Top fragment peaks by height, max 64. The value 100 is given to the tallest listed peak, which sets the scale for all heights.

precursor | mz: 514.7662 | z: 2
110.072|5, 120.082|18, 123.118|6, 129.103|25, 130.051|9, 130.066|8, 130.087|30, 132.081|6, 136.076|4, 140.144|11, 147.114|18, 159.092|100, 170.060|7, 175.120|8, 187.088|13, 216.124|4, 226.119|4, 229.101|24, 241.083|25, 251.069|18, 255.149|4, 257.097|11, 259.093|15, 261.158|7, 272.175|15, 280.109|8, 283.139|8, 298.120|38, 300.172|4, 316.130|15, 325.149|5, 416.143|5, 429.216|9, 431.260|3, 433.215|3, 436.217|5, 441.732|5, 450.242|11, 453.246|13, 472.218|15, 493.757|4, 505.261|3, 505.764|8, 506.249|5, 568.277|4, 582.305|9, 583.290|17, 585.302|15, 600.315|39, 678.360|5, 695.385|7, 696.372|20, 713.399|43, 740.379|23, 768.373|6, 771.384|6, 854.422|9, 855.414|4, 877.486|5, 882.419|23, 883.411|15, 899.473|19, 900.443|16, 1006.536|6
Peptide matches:
#1 EWIHSQTK, probability 95%
Modified residues: none
Elemental formula: C46H69N13O14
Theoretical neutral mass: 1027.5087 Da
Explained intensity: 56%
Bonds covered: 4 of 7
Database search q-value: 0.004
Protein match: Chromodomain-helicase-DNA-binding protein 2 (CHD2, O14647)
Peptide ends: one end was not made by the enzyme
Residues the ladder does not order: H4-T7
Identified fragments:
110.07 H immonium
129.10 y1-18
130.09 y1-17
147.11 y1
159.09 W immonium
272.18 internal-WI-28
298.12 b2-18
300.17 internal-WI
316.13 b2
429.22 b3
441.73 y7-17^2+
450.24 y7^2+
505.76 prec-18^2+
506.25 prec-17^2+
582.31 y5-18
583.29 y5-17
600.32 y5
695.39 y6-18
696.37 y6-17
713.40 y6
854.42 a7
882.42 b7
899.47 y7

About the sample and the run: Material from Homo sapiens was analysed. The digesting enzyme was trypsin. Measured on Q Exactive (HCD).